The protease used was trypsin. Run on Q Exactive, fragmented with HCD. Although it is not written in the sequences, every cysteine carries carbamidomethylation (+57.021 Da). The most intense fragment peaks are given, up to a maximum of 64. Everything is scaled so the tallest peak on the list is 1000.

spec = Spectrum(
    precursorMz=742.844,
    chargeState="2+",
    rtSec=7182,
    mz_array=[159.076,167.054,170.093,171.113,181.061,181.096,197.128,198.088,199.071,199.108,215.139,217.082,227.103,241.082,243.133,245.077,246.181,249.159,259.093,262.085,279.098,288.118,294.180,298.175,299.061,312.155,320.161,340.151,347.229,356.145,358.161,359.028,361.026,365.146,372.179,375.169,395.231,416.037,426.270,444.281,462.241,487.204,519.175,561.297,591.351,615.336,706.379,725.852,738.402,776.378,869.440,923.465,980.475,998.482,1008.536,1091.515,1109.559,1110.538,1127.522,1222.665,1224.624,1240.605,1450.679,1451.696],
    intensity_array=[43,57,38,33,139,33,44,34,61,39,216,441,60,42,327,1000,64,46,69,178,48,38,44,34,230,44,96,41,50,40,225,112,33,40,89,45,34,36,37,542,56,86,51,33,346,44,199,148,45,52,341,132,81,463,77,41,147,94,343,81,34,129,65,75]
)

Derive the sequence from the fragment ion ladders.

Precursor m/z 742.844, charge 2+, neutral mass 1483.673 Da.

Starting from water plus a proton (19.018), the y series reads from the C-terminus:
y2 246.181: +227.163 = perhaps K + V (order unknown)
y3 347.229: +101.048 = T
y4 444.281: +97.052 = P
y5 591.351: +147.070 = F
y6 706.379: +115.028 = D
y7 869.440: +163.061 = Y
y8 998.482: +129.042 = E
y9 1127.522: +129.040 = E
y10 1240.605: +113.083 = L/I
From the last y ion to the intact peptide (MH+): 244.08 = perhaps D + E, or M(+15.99) + P (order unknown)

Beginning at a proton (1.007), read the b ions from the N-terminus:
b2 245.077: +244.070 = perhaps D + E, or M(+15.99) + P (order unknown)
b3 358.161: +113.084 = L/I
b4 487.204: +129.043 = E

Result: {244.070}LEEYDFPT{227.163}, incomplete where a mass is shown. Leu and Ile weigh the same, so both are written L.

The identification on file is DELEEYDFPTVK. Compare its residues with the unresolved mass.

DE weighs 244.070, for the gap of 244.070.
VK weighs 227.163, for the gap of 227.163.
Peptide mass: 1483.672 Da (calculated).

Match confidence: almost certain
Marked peaks:
m/z 246.181: y2
m/z 347.229: y3
m/z 444.281: y4
m/z 591.351: y5
m/z 706.379: y6
m/z 869.440: y7
m/z 998.482: y8
m/z 1127.522: y9
m/z 1240.605: y10
m/z 245.077: b2
m/z 358.161: b3
m/z 487.204: b4
m/z 426.270: y4-H2O
m/z 980.475: y8-H2O
m/z 340.151: b3-H2O
m/z 217.082: a2
m/z 171.113: internal PT-CO
m/z 181.096: internal PT-H2O
m/z 199.108: internal PT
m/z 215.139: internal EL-CO
m/z 241.082: internal EE-H2O
m/z 243.133: internal EL
m/z 259.093: internal EE
m/z 279.098: internal YD
m/z 298.175: internal PTV
m/z 372.179: internal ELE